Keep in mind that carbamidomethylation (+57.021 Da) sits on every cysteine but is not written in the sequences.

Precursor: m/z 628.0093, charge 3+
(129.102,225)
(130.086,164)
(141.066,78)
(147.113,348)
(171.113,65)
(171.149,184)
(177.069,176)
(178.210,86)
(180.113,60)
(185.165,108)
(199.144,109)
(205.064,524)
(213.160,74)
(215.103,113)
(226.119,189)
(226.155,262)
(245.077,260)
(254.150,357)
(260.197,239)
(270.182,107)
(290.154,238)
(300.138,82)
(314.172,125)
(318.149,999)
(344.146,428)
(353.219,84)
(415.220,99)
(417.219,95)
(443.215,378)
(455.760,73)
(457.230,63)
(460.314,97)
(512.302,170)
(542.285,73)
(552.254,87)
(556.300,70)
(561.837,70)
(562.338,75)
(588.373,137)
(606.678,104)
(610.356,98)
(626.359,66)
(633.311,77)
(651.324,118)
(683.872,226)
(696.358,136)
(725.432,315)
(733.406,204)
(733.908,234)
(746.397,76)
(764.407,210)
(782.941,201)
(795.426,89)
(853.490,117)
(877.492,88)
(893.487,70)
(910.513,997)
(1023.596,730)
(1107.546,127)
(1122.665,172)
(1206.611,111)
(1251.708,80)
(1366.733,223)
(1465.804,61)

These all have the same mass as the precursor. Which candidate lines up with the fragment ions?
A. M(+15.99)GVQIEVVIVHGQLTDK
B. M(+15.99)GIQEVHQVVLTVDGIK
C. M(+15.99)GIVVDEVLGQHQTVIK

Answer: C, M(+15.99)GIVVDEVLGQHQTVIK.

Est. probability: 0.99
Annotated peaks:
ion	m/z
b3	318.15
y8	910.51
y9	1023.60
b2	205.06
internal-VDE	344.15
internal-VVDE	443.22
b3-CH4SO	254.15
y1	147.11
y6	725.43
internal-DE	245.08
y2	260.20
a3	290.15
y13^2+ iso1	733.91
y12^2+	683.87
y1-H2O	129.10
y12	1366.73
y13^2+	733.41
y14^2+	782.94
internal-VV-CO	171.15
a2	177.07
y10	1122.67
y9^2+	512.30
y1-NH3	130.09
y5	588.37
b7-CH4SO	696.36
internal-VVD	314.17
y7	853.49
internal-VD	215.10
internal-VV	199.14
internal-IV-CO	185.17
internal-GIV	270.18
parent-CH4SO^3+	606.68
y4	460.31
b4	417.22
b8-CH4SO	795.43
b4-CH4SO	353.22
b3-H2O	300.14
y11	1251.71
b2-CH4SO	141.07
y10^2+ iso1	562.34
internal-IV	213.16
y8^2+	455.76
y10^2+	561.84
y8-NH3	893.49
y11^2+	626.36
internal-GI	171.11
internal-DEVL	457.23
y13	1465.80